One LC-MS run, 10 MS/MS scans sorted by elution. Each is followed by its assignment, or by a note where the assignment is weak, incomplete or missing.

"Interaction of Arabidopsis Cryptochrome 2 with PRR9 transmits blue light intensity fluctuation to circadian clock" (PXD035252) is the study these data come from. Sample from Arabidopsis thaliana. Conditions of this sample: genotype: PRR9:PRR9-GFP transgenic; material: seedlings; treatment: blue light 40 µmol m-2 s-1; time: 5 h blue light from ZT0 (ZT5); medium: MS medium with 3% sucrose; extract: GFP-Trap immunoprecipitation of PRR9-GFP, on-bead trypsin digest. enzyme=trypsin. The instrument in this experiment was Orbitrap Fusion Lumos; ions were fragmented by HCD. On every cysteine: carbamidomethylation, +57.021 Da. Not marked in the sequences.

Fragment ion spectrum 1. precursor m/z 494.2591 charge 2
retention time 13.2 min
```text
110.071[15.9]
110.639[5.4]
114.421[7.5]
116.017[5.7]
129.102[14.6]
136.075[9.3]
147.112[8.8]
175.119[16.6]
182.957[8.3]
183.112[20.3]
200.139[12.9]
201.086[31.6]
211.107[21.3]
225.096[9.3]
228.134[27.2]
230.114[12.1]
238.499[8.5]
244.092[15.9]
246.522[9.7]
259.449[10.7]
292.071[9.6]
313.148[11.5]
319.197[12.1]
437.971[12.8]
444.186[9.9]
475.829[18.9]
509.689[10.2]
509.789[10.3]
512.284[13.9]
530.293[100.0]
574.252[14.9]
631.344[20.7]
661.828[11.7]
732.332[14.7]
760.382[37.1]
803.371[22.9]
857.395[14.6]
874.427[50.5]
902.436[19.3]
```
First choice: INETPNTAK (99%)
Fragment assignments:
- 129.102: y1-H2O+
- 147.112: y1+
- 200.139: a2+
- 211.107: b2-NH3+
- 228.134: b2+
- 244.092: internal NE
- 313.148: internal TPN
- 319.197: y3+
- 512.284: y5-H2O+
- 530.293: y5+
- 631.344: y6+
- 760.382: y7+
- 857.395: y8-NH3+
- 874.427: y8+

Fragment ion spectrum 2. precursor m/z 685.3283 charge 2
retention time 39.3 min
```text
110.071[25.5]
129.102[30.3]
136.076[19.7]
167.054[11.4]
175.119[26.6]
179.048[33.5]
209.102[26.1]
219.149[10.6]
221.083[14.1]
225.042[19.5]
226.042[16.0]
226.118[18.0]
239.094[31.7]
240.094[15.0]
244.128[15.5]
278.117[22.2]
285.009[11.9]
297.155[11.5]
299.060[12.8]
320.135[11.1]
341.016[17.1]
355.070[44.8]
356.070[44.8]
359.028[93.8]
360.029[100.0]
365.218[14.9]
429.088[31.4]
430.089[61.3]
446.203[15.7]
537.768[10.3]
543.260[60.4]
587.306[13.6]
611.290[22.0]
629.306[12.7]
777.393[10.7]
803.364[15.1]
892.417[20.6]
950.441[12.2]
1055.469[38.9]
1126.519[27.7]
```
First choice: DKAYDEVYNPR (90%)
Fragment assignments:
- 136.076: Y immonium
- 175.119: y1+
- 226.118: b2-H2O+
- 244.128: b2+
- 297.155: b3-H2O+
- 777.393: y6+
- 803.364: b7-H2O+
- 892.417: y7+
- 1055.469: y8+
- 1126.519: y9+

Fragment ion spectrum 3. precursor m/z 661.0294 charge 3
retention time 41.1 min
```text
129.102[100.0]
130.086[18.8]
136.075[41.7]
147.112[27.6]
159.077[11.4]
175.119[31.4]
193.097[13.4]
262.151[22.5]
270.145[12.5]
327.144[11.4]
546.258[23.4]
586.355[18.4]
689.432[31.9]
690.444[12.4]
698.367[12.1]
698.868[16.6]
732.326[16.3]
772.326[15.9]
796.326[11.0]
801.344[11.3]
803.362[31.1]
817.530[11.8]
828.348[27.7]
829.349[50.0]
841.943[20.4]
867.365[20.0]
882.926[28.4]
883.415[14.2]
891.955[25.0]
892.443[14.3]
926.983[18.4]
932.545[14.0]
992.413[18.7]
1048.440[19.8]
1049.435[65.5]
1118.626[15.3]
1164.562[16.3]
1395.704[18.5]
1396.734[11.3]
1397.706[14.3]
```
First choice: KAVSTVYNGEDKPGFLKK (90%)
Fragment assignments:
- 129.102: y1-H2O+
- 130.086: y1-NH3+
- 136.075: Y immonium
- 147.112: y1+
- 586.355: b6+
- 689.432: y6+
- 698.367: y12++
- 698.868: y12++ isotope
- 817.530: y7+
- 841.943: y15++
- 926.983: y17++
- 932.545: y8+
- 1118.626: y10+
- 1164.562: b11+
- 1395.704: y12+

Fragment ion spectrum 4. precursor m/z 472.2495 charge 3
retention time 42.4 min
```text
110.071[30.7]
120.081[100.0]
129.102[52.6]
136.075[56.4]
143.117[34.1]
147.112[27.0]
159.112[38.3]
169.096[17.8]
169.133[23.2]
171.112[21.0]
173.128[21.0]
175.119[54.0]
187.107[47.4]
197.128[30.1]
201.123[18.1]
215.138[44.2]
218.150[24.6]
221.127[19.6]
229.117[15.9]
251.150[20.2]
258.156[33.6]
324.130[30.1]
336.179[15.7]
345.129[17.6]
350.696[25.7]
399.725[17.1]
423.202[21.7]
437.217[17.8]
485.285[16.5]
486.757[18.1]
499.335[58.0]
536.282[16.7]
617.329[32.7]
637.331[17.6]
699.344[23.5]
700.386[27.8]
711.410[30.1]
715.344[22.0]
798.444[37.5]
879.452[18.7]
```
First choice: VADHIYVGGDAVAK (99%)
Fragment assignments:
- 110.071: H immonium
- 129.102: y1-H2O+
- 136.075: Y immonium
- 143.117: a2+
- 147.112: y1+
- 159.112: y3++
- 171.112: b2+
- 201.123: y2-NH3+
- 218.150: y2+
- 324.130: internal ADH
- 423.202: b4+
- 536.282: b5+
- 617.329: y7+
- 699.344: b6+
- 879.452: y9+

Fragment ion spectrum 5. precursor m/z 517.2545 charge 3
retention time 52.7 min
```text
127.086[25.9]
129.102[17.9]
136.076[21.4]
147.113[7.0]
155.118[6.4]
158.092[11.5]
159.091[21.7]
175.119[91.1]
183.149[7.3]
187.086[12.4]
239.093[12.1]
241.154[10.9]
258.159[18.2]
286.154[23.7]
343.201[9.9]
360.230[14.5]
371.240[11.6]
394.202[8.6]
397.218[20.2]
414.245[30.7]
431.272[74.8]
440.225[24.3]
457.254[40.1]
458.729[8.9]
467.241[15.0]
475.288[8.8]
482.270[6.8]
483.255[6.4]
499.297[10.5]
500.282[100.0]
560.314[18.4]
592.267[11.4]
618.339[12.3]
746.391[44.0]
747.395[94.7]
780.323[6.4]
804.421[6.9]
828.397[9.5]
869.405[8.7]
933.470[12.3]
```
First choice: MPLGNYQEAHVYK (60%); else anything else (40%)
Fragment assignments:
- 129.102: y1-H2O+
- 136.076: Y immonium
- 147.113: y1+
- 746.391: y6+

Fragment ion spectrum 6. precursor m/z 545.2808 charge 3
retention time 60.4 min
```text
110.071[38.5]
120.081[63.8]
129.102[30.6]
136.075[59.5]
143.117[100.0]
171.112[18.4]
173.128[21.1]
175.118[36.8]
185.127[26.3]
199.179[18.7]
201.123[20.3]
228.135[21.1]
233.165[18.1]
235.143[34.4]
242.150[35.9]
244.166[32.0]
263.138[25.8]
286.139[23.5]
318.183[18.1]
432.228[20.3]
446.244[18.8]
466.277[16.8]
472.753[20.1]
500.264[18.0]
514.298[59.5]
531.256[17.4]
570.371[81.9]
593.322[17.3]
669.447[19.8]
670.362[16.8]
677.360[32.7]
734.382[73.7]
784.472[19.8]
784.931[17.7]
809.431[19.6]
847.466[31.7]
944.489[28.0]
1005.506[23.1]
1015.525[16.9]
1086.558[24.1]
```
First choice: ADVYVAACDVPGIKR (90%)
Fragment assignments:
- 136.075: Y immonium
- 175.118: y1+
- 242.150: internal VAA
- 286.139: b3+
- 472.753: y8++
- 570.371: y5+
- 593.322: y11++
- 669.447: y6+
- 784.472: y7+
- 944.489: y8+
- 1015.525: y9+
- 1086.558: y10+

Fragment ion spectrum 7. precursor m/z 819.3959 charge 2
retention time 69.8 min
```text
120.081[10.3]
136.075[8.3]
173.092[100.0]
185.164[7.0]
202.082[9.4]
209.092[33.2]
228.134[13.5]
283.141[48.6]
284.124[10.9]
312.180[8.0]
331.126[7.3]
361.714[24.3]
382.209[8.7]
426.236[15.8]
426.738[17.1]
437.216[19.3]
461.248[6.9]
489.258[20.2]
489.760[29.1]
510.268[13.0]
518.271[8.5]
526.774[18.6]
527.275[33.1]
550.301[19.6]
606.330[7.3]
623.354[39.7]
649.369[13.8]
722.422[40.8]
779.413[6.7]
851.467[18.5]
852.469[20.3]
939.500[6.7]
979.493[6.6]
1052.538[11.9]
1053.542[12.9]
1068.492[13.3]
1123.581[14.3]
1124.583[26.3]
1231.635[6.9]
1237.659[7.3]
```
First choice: GSFDSSGNDELLIQR (60%); else anything else (40%)
Fragment assignments:
- 120.081: F immonium
- 1231.635: y11+

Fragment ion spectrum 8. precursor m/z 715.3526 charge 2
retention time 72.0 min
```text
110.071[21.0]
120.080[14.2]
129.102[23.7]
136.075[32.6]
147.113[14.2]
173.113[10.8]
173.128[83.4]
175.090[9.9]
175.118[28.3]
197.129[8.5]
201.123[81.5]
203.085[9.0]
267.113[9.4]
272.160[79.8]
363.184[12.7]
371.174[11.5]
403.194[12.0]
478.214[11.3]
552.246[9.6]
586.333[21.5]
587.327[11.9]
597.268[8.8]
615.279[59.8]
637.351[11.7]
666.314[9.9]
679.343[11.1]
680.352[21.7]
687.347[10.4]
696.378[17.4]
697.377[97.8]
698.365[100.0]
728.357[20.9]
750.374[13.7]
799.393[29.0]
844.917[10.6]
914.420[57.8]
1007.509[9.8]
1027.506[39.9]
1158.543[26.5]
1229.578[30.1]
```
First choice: SLAMLDAIHDSEK (99%)
Fragment assignments:
- 110.071: H immonium
- 129.102: y1-H2O+
- 147.113: y1+
- 173.128: a2+
- 175.090: internal AM-CO
- 201.123: b2+
- 203.085: internal AM
- 272.160: b3+
- 363.184: y3+
- 478.214: y4+
- 597.268: y5-H2O+
- 728.357: y6+
- 799.393: y7+
- 914.420: y8+
- 1027.506: y9+
- 1158.543: y10+
- 1229.578: y11+

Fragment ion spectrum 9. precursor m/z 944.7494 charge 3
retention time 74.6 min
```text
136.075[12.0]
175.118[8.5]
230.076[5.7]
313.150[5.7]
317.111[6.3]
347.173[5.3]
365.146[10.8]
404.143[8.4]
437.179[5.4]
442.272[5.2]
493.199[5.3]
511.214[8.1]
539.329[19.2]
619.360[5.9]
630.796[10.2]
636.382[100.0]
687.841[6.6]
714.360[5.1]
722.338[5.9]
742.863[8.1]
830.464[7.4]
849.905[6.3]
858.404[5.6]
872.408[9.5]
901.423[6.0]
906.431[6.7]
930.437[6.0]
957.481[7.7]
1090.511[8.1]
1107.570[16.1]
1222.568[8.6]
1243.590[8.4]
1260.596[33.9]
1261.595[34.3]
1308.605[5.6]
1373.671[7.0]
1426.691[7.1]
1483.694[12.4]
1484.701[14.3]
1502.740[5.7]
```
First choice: SSNDSYASYGGPYGGFDGGYGHPPGPIR (90%)
Fragment assignments:
- 136.075: Y immonium
- 175.118: y1+
- 230.076: internal ND
- 317.111: internal SND
- 365.146: internal SYGG
- 404.143: b4+
- 442.272: y4+
- 539.329: y5+
- 619.360: y6-NH3+
- 636.382: y6+
- 830.464: y8+
- 872.408: y17++
- 1107.570: y11+
- 1426.691: y14+
- 1483.694: y15+
- 1484.701: y15+ isotope

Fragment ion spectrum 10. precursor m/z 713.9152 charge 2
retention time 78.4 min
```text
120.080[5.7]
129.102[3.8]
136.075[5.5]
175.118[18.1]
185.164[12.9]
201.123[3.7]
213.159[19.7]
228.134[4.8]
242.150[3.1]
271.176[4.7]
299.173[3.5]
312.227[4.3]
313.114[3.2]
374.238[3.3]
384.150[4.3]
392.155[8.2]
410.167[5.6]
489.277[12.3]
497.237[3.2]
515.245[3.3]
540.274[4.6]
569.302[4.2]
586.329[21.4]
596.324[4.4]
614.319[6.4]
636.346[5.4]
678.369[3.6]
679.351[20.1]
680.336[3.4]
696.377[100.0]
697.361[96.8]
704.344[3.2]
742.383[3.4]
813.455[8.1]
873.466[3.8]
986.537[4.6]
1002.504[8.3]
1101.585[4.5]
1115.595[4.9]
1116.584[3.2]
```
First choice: VLVIEDGEVVNLK (90%)
Fragment assignments:
- 129.102: y1-H2O+
- 185.164: a2+
- 213.159: b2+
- 312.227: b3+
- 374.238: y3+
- 873.466: y8+
- 1002.504: y9+
- 1115.595: y10+